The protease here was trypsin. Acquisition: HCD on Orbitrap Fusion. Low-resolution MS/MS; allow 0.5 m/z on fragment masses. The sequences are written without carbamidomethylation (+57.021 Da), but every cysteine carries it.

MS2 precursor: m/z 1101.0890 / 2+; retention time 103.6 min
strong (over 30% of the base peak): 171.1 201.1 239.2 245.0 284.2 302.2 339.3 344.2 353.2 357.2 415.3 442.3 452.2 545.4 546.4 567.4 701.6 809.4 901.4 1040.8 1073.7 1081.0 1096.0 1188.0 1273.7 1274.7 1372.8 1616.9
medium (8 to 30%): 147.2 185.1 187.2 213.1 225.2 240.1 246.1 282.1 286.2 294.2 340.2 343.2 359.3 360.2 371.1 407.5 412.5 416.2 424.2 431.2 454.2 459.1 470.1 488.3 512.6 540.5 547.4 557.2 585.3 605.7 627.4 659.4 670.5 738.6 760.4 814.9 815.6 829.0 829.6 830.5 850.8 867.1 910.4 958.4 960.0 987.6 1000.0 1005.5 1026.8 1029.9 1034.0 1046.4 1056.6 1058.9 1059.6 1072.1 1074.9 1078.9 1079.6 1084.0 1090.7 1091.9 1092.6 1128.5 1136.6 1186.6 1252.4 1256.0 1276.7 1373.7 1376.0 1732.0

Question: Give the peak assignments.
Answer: {"y1 +K": 147.2, "y3 +LV": 359.3, "y4 +E": 488.3, "y5 +G": 545.4, "y7 +GV": 701.6, "y8 +E": 830.5, "y10 +DQ": 1073.7, "y11 +I": 1186.6, "y12 +S": 1273.7, "y13 +V": 1372.8, "y14^2+ +F": 760.4, "y15 +P": 1616.9, "y15^2+": 809.4, "y16 +D": 1732.0, "b2 +GI": 171.1, "b3 +L": 284.2, "b6 +SVD": 585.3, "b8 +PF": 829.6, "y6-17": 627.4, "y10-17": 1056.6, "b4-18": 353.2, "b6-18": 567.4, "a4": 343.2, "a10": 987.6, "y12 13C": 1274.7, "y13 13C": 1373.7}

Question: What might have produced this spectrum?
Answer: GILSVDPFVSIDQEGVGELVK
Reliability: firm, 99%
Other contenders: none in contention

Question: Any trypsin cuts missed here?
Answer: Missed sites: 0.

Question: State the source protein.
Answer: Pyruvate, phosphate dikinase (ppdK, A0A1P8QT29), residues 806 to 826; it is shared, with other genes numbering 1.

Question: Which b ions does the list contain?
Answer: b2, b3, b6 and b8.